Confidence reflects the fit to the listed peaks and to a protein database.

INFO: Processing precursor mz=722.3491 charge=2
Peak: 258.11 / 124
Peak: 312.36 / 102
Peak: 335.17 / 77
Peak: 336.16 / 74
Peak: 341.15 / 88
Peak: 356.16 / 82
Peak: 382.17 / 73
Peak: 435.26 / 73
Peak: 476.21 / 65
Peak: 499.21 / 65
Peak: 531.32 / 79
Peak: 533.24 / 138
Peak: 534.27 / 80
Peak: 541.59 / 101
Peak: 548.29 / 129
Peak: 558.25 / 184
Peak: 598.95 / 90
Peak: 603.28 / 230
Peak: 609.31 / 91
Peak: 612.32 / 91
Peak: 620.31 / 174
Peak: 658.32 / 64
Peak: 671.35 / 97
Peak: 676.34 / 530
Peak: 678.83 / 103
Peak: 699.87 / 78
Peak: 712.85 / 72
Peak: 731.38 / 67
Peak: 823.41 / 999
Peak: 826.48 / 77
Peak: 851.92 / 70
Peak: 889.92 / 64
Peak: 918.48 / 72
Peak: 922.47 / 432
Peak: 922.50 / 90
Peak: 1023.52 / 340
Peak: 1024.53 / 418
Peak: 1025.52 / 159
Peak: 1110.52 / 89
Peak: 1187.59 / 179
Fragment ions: 335.17 (y3 +GMK), 548.29 (y5 +NV), 676.34 (y6 +Q), 823.41 (y7 +F), 922.47 (y8 +V), 1023.52 (y9 +T), 258.11 (b3 +ADA), 620.31 (y11-H2O^2+), 603.28 (b6-H2O), 1024.53 (y9 iso1)
Candidate sequences:
- ADAYTVFQNVGMK, 0.99
Molecular formula: C64H98N16O20S
Intensity explained: 56%
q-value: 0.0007
Measured neutral mass: 1442.684 Da

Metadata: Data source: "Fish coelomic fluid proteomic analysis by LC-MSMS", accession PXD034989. The peptides result from digestion with trypsin. Source instrument: timsTOF Pro.